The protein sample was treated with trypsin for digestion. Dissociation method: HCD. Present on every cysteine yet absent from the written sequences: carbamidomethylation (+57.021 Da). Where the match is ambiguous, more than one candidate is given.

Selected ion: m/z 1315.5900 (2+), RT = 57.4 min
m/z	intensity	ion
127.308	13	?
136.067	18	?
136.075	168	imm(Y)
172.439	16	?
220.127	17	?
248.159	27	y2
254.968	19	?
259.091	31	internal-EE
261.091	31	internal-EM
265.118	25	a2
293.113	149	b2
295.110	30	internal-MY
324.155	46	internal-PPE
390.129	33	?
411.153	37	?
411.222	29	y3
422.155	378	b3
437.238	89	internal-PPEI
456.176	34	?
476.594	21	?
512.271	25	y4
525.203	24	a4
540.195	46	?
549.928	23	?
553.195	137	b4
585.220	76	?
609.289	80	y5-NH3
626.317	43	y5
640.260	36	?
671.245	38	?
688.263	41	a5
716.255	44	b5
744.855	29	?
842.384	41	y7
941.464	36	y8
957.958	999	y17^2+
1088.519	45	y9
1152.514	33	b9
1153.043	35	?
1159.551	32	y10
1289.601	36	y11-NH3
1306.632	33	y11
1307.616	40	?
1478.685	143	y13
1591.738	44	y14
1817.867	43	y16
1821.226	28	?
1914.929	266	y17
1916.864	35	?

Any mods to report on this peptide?
No modifications to list.

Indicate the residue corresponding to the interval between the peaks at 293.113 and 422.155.
The spacing of 129.042 matches glutamate (E), whose residue mass is 129.043.

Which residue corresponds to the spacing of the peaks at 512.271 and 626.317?
Observed difference: 114.046. Matching residue: asparagine (N). Residue mass: 114.043.

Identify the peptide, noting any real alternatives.
YEEMYPPEIGDFAFVTDNTYTK (99%)

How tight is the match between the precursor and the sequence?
+3.2 ppm, based on a calculated m/z of 1315.5858.

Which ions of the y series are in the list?
y2, y3, y4, y5, y7, y8, y9, y10, y11, y13, y14, y16 and y17.

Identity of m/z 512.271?
That's y4 at m/z 512.271, in other words the last 4 residues (TYTK), charge 1+.